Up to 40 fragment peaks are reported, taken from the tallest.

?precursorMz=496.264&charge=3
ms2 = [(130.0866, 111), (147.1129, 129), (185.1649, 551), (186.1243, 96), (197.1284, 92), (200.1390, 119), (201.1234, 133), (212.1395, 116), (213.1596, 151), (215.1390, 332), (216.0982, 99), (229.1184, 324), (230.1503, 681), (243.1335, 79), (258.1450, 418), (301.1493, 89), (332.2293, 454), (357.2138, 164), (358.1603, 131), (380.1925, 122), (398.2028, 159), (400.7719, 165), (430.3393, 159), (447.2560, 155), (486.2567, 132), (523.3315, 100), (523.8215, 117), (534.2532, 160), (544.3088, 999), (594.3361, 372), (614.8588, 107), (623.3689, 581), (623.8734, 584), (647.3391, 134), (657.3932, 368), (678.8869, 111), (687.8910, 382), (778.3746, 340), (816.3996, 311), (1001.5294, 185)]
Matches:
  [Carbamidomethyl]-SLVEESQLPDGKK (more likely than not, 70%)
Peak assignments: 147.1129 (y1), 332.2293 (y3), 447.2560 (y4), 544.3088 (y5), 657.3932 (y6), 1001.5294 (y9), 258.1450 (b2), 357.2138 (b3), 486.2567 (b4), 130.0866 (y1-NH3), 230.1503 (a2), 301.1493 (int(DGK)), 358.1603 (int(VEE)), 398.2028 (int(PDGK))

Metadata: Sample origin: Mus musculus. The digesting enzyme was trypsin. Data acquired on Q Exactive.